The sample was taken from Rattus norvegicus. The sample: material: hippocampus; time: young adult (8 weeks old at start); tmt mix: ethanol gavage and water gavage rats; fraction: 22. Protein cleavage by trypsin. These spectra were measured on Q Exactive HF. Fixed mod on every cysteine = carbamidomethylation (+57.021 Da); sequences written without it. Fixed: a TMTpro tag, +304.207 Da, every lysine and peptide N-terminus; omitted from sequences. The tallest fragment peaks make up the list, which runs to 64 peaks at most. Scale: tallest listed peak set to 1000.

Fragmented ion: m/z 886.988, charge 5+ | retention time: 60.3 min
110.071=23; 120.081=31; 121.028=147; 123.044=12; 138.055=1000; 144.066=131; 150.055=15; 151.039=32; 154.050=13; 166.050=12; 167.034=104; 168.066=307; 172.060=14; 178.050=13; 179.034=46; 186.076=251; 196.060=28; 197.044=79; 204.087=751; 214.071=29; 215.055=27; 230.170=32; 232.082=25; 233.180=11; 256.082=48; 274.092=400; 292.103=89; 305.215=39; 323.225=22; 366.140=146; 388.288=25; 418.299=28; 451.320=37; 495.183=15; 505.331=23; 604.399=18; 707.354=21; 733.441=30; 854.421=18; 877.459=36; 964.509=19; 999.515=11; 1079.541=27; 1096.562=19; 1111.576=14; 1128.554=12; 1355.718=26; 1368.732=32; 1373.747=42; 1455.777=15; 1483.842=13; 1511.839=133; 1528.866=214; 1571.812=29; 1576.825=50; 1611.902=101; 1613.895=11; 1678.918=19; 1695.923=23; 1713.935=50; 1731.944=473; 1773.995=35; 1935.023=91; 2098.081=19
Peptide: LSVECAN(HexNAc6Hex5NeuAc3)K
P(correct): 0.90
PTMs: an N-glycan of composition HexNAc6Hex5NeuAc3 on N7
Formula: C164[13C]14H294N22[15N]4O99S
Calculated monoisotopic mass: 4429.8842 Da
Intensity explained: 72%
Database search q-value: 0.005
Source protein: Synaptophysin (Syp, P07825)
Measured neutral mass: 4429.904 Da
Order taken from the database: C5-A6
Matched peaks: 138.055 -> ox HexNAc fragment, 204.087 -> ox HexNAc, 1731.944 -> Y1, 274.092 -> ox NeuAc-H2O, 168.066 -> ox HexNAc-2H2O, 186.076 -> ox HexNAc-H2O, 1528.866 -> Y0, 366.140 -> ox HexHexNAc, 144.066 -> ox HexNAc fragment, 1935.023 -> Y2, 292.103 -> ox NeuAc, 305.215 -> whole tag, 451.320 -> y1, 733.441 -> b4, 418.299 -> b1, 505.331 -> b2, 964.509 -> b6, 604.399 -> b3, 1111.576 -> y7